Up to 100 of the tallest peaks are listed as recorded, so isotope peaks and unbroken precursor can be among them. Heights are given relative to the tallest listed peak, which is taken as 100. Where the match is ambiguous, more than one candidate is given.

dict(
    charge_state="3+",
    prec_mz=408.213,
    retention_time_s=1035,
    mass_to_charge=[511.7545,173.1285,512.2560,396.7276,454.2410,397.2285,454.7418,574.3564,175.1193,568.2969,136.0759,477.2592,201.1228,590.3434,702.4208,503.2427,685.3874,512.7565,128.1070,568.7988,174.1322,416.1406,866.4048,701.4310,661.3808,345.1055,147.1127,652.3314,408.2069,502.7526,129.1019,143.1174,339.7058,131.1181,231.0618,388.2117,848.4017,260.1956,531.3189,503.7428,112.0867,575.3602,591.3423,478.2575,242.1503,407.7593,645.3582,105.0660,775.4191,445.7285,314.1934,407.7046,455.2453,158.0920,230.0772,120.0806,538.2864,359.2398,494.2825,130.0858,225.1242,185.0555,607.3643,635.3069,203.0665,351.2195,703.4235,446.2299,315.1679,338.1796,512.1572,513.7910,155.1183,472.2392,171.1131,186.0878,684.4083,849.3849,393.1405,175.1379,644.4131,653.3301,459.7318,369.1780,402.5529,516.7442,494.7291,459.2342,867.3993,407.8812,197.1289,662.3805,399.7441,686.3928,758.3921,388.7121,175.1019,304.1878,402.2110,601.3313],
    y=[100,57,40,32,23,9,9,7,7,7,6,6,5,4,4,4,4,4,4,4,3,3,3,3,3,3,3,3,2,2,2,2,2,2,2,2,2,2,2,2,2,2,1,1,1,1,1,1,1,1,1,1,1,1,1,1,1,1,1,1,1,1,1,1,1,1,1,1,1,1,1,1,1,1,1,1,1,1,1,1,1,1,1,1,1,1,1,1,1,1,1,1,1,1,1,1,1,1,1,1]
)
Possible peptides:
- SIDDNALYRR	very high
Chemical formula: C51H83N17O18
Cleavages seen: 8 of 9
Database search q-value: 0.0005
From protein: Succinate--CoA ligase [ADP-forming] subunit beta (sucC, F0RFX9)
Organism: Cellulophaga lytica
Neutral mass: 1221.617 Da
Peptide ends: one end was not made by the enzyme
Assignments: y8^2 (511.75), a2 (173.13), y8^2 isotope (512.26), y6^2 (396.73), y7^2 (454.24), y6^2 isotope (397.23), y7^2 isotope (454.74), y1 (175.12), y9^2 (568.30), Imm-Y (136.08), y3-17 (477.26), b2 (201.12), y4-17 (590.34), y8-17^2 (503.24), y8^2 2nd isotope (512.76), y9^2 isotope (568.80), a2 isotope (174.13), internal-DDNA (416.14), y5-17 (661.38), internal-DDN (345.11), y8-18^2 (502.75), y5^2 (339.71), internal-DD (231.06), y6-17^2 (388.21), y8-17^2 isotope (503.74), Imm-R-17 (112.09), y4-17 isotope (591.34), y6-17 (775.42), y7-17^2 (445.73), y2-17 (314.19), y7^2 2nd isotope (455.25), y1-17 (158.09), internal-DN (230.08), y3 (494.28), y4 (607.36), internal-DD-28 (203.07), y7-17^2 isotope (446.23), internal-NA (186.09), a2 2nd isotope (175.14), y5-17 isotope (662.38), y6-17^2 isotope (388.71), y4^2 (304.19), prec-18^3 (402.21)

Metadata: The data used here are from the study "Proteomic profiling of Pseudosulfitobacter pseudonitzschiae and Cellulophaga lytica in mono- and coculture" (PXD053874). Species listed for the study: Cellulophaga lytica and Pseudosulfitobacter pseudonitzschiae. Conditions of this sample: material: cells from agar colonies; medium: RMAR agar (1.2% agar). Proteolytic enzyme: trypsin. The mass spectrometer used was Orbitrap Exploris 480, with HCD as the fragmentation method.